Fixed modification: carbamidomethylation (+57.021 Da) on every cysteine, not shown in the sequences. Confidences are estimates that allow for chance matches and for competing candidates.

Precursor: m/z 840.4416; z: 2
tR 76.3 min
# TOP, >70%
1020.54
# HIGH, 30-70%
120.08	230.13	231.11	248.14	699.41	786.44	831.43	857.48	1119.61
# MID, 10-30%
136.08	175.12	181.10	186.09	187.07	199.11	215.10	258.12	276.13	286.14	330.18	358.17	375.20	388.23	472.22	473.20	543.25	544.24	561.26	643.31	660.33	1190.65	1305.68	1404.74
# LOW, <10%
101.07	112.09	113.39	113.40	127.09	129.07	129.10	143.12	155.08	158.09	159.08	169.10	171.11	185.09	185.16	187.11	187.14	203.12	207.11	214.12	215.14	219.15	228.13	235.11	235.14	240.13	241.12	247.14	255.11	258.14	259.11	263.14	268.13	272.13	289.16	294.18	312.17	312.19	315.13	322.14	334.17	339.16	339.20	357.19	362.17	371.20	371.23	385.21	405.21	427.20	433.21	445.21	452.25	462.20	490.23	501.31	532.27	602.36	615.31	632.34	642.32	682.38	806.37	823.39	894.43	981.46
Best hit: QFVDAVYASPTIVNR
Estimated confidence: secure, 99%
Also possible: nothing close
Formula: C76H118N20O23
Monoisotopic mass: 1678.8679 Da
Error: +0.5 ppm
Precursor neutral mass: 1678.869 Da
Residues the ladder does not order: Q1-F2
Peak labels: 1020.54 -> y9 | 786.44 -> y7 | 857.48 -> y8 | 120.08 -> imm(F) | 248.14 -> a2 | 831.43 -> prec-H2O 2+ | 699.41 -> y6 | 1119.61 -> y10 | 473.20 -> b4-NH3 | 258.12 -> b2-H2O | 544.24 -> b5-NH3 | 286.14 -> int(VDA) | 276.13 -> b2 | 358.17 -> b3-NH3 | 215.10 -> int(VD) | 472.22 -> b4-H2O | 1305.68 -> y12 | 136.08 -> imm(Y) | 175.12 -> y1 | 375.20 -> b3 | 181.10 -> int(PT-H2O) | 1190.65 -> y11 | 561.26 -> b5 | 1404.74 -> y13 | 199.11 -> int(PT) | 643.31 -> b6-NH3 | 660.33 -> b6 | 543.25 -> b5-H2O | 187.07 -> int(DA) | 388.23 -> y3 | 272.13 -> y2-NH3 | 294.18 -> int(PTI-H2O) | 101.07 -> a1 | 259.11 -> b2-NH3 | 219.15 -> int(FV-CO) | 289.16 -> y2 | 362.17 -> int(FVD) | 171.11 -> int(AV) | 357.19 -> b3-H2O | 433.21 -> int(FVDA) | 159.08 -> int(AS) | 207.11 -> int(YA-CO) | 312.19 -> int(PTI) | 642.32 -> b6-H2O | 143.12 -> int(AV-CO) | 187.11 -> int(VD-CO) | 235.11 -> int(YA) | 158.09 -> y1-NH3 | 823.39 -> b7 | 490.23 -> b4 | 247.14 -> int(FV) | 894.43 -> b8 | 263.14 -> int(VY) | 682.38 -> y6-NH3 | 806.37 -> b7-NH3 | 112.09 -> imm(R-NH3) | 187.14 -> int(TI-CO) | 501.31 -> y4 | 185.09 -> int(SP) | 235.14 -> int(VY-CO) | 632.34 -> a6 | 322.14 -> int(YAS) | 385.21 -> int(VDAV) | 215.14 -> int(TI) | 602.36 -> y5 | 214.12 -> int(VN) | 405.21 -> int(AVYA) | 981.46 -> b9 | 334.17 -> int(AVY) | 371.20 -> y3-NH3

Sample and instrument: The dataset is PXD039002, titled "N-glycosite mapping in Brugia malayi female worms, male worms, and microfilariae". Source species: Brugia malayi. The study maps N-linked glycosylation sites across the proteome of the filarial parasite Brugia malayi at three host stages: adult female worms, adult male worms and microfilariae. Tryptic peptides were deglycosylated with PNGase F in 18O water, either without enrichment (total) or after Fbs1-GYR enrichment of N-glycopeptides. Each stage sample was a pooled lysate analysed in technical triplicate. Conditions of this sample: material: microfilariae; time: microfilariae; treatment: PNGase F deglycosylation in 18O water; extract: total tryptic peptides (no enrichment). enzyme=trypsin. Instrument = Q Exactive; fragmentation = HCD.